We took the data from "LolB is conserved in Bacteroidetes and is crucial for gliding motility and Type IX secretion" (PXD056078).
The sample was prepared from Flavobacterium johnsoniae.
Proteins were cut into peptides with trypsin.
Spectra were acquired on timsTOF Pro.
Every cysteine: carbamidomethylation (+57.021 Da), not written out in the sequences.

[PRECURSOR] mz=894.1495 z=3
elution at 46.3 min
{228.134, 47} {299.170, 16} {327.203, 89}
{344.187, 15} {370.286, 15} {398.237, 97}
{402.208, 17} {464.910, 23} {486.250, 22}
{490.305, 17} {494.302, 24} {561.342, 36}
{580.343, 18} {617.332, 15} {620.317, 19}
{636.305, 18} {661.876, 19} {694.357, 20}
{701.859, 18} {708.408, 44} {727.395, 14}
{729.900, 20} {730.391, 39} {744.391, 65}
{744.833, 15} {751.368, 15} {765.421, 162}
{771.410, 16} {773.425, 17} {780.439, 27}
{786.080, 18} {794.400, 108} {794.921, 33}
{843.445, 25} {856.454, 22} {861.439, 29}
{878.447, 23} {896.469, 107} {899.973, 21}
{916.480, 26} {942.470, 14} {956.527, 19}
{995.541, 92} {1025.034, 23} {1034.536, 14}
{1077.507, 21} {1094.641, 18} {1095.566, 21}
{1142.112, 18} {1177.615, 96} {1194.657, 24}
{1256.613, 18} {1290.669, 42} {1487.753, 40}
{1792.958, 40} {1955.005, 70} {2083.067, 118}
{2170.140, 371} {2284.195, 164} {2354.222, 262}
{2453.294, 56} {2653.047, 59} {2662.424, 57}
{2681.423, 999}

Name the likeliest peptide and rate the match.
- INVALSESTSKLDEVVVMGFASQKK, 99%

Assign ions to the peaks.
2170.140 -> y(20); 2354.222 -> y(22); 765.421 -> y(7); 2083.067 -> y(19); 896.469 -> y(8); 398.237 -> b(4); 1177.615 -> y(22)(2+); 995.541 -> y(9); 327.203 -> b(3); 1955.005 -> b(19)-H2O; 744.391 -> b(14)(2+); 2453.294 -> y(23); 228.134 -> b(2); 708.408 -> y(6); 1487.753 -> b(14); 561.342 -> y(5); 843.445 -> b(16)(2+); 494.302 -> b(5)-NH3; 878.447 -> y(8)-H2O; 856.454 -> y(24)(3+); 1142.112 -> y(21)(2+); 580.343 -> b(6)-H2O; 490.305 -> y(4); 727.395 -> b(7)